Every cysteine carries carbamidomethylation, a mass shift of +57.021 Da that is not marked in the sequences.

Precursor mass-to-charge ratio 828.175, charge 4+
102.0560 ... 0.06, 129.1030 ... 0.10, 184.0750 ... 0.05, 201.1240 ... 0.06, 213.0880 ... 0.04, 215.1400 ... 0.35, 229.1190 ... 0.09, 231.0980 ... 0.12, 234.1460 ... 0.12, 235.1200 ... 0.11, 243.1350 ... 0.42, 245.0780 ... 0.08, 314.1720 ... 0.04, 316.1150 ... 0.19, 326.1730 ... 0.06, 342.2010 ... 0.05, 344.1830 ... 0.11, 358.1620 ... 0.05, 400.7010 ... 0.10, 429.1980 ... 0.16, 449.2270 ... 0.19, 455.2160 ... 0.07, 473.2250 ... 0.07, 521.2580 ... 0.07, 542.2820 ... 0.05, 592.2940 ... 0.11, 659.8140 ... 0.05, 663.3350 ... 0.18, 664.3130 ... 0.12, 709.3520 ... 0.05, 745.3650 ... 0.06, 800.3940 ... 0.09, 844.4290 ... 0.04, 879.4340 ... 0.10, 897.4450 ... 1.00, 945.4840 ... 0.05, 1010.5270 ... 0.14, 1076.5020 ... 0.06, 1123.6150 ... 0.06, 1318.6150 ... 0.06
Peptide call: IETELETVCKDVLEVLDEALIPHAATGESK 90%
PTMs: only the fixed ones; Explained intensity: 91%; Bonds covered: 13 of 29; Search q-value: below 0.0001; From protein: DNA damage checkpoint protein rad24 (nfh-1, V5IRL8); Species: Neurospora crassa; Order not shown by the fragments: I1-E2, L5-D11, L13-A19, T26-E28, S29-K30
Peak annotations: [(102.0560, "imm E"), (129.1030, "y1-H2O"), (201.1240, "internal-TV"), (213.0880, "internal-ET-H2O"), (215.1400, "a2"), (229.1190, "internal-EV"), (231.0980, "internal-ET"), (234.1460, "y2"), (235.1200, "internal-PH"), (243.1350, "b2"), (245.0780, "internal-DE"), (314.1720, "internal-EAL"), (316.1150, "internal-DEA"), (326.1730, "b3-H2O"), (342.2010, "internal-VLE"), (344.1830, "b3"), (358.1620, "internal-LDE"), (400.7010, "y8^2"), (429.1980, "internal-LDEA"), (449.2270, "y9^2"), (455.2160, "b4-H2O"), (473.2250, "b4"), (521.2580, "y5"), (592.2940, "y6"), (659.8140, "b11^2"), (663.3350, "y7"), (709.3520, "b12^2"), (800.3940, "y8"), (879.4340, "y9-H2O"), (897.4450, "y9"), (1010.5270, "y10"), (1123.6150, "y11"), (1318.6150, "b11")]

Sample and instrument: Taxonomy: Neurospora crassa. Sample conditions: strain: FGSC 2489; genotype: wild type; medium: Vogel's salts, pre-grown on 2% sucrose; treatment: D-xylose; dose: 2 mM; time: 2 minute. Digestion enzyme: trypsin. Note that the instrument was Q Exactive.